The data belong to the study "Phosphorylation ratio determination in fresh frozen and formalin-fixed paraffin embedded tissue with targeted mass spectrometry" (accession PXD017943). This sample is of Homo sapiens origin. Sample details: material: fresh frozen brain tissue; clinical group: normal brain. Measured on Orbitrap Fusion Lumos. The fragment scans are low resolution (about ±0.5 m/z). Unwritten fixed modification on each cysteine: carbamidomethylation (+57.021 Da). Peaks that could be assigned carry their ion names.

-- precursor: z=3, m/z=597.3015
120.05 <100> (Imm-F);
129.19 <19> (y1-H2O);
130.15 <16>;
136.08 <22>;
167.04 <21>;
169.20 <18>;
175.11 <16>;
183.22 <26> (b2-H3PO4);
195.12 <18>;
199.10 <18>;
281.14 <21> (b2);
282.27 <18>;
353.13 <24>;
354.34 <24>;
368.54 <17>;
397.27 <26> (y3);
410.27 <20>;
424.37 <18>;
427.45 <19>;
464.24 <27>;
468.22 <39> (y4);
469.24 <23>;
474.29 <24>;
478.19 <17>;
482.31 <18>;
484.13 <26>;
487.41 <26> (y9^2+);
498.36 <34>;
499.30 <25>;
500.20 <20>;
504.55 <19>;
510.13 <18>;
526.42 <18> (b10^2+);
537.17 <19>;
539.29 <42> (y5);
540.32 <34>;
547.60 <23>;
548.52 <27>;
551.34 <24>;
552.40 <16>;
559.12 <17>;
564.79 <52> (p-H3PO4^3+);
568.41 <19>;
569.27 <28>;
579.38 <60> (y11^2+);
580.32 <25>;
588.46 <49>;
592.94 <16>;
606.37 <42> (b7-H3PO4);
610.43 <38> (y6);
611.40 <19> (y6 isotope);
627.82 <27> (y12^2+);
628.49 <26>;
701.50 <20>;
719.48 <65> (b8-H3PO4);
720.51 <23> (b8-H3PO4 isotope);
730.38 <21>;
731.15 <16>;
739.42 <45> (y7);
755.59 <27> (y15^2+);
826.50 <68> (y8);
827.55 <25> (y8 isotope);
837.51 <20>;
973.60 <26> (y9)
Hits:
1. LS[Phospho]PGTPALFSEAAAHLK (0.95)
Mods: phosphorylation on S2; Molecular formula: C78H125N20O26P; Calculated mass: 1788.8812 Da; Backbone bonds with an ion: 10 of 16; Protein match: Band 4.1-like protein 4B (EPB41L4B, Q9H329); Location: 546-562; Protein's organism: Homo sapiens; Precursor neutral mass: 1788.883 Da; Stretches of unproven order: L1-S2, P3-T5, A7-L8, H15-K17